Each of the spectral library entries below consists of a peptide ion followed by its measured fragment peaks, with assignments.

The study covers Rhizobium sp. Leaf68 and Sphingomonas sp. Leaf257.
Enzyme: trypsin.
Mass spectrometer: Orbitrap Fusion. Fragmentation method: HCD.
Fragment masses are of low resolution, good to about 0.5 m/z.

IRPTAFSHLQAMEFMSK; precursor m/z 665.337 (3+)
110.21 133 immonium H
120.10 173 immonium F
129.07 303 y1-H2O
130.11 97
147.08 204 y1
157.08 114
185.10 134
201.11 88
216.13 105 y2-H2O
234.16 366 y2
242.15 87 a2
244.18 140
253.17 205 b2-NH3
270.20 164 b2
286.10 102
365.18 108 y3
433.03 98
441.91 717
446.67 314
447.33 115
455.86 859 b8++
456.86 110
477.44 83
498.41 152
512.31 630 y4
513.15 151 y4 iso1
520.84 127
562.38 95
576.29 524 b10++
576.90 304
586.52 118
603.43 99
612.02 853 b11++
613.00 95
641.36 87 y5
659.48 208 parent-H2O+++
660.09 126
677.56 255 b12++
686.44 181 b6
705.45 107
727.98 98
742.04 999 b13++
742.88 163
755.47 239
772.40 158 y6
773.45 633 b7
774.49 256 b7 iso1
801.59 158
815.64 467 b14++
816.53 90
843.39 329 y7
844.32 134 y7 iso1
863.08 232 y15++
882.37 111
910.52 222 b8
911.50 104 b8 iso1
931.46 94
953.47 84 y8-H2O
954.36 208
971.43 288 y8
972.47 129 y8 iso1
1023.67 92 b9
1084.61 169 y9
1085.54 116 y9 iso1
Estimated confidence: secure, 99%

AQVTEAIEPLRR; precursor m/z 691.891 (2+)
129.12 486
136.15 201
175.17 592 y1
176.14 211
187.18 223
200.09 999 b2
242.12 223
259.08 224
299.11 284 b3
382.39 208
385.56 163
400.42 159 b4
409.24 160
427.86 520 y7++
441.52 213
458.12 182
469.08 186
471.20 526
492.26 177 y8++
496.02 151
500.29 187
510.13 181
511.05 154
512.14 220 b5-NH3
513.04 176
520.24 178
524.24 210 y4-NH3
530.17 462
533.89 249
541.31 982 y4
542.61 387 y9++
560.23 206
562.11 146
566.64 165
567.36 148
568.73 246
573.54 195
576.23 170
582.21 167 b6-H2O
583.41 182
592.40 522 y10++
595.12 268
641.58 158
650.59 158
653.48 262
656.66 259
660.65 247
661.58 189
669.10 159
669.88 302
670.74 478
674.52 415
682.94 386 parent-H2O++
698.34 226
721.52 160
761.41 149
766.41 184 y6-NH3
783.33 241 y6
837.48 239 y7-NH3
854.51 205 y7
885.39 163
1004.82 156
1067.55 400
1068.71 182
Estimated confidence: secure, 99%